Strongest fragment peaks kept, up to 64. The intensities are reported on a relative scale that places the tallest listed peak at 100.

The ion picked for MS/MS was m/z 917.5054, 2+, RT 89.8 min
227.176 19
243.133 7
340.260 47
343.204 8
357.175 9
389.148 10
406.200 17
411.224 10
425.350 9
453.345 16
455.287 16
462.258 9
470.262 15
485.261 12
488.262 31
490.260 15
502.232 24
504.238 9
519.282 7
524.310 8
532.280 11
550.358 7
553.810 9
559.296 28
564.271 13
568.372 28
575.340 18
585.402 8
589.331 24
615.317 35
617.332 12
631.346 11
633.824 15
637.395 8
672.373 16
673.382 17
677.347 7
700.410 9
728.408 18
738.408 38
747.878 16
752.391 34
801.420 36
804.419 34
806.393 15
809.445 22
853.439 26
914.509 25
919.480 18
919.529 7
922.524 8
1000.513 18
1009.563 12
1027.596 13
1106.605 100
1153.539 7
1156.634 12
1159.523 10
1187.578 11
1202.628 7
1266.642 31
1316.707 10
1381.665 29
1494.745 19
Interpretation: unidentified

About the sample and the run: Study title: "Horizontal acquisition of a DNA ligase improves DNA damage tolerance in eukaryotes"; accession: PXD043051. The sample under study is from Adineta vaga. Enzyme used for proteolysis: trypsin. Instrument of acquisition: timsTOF Pro.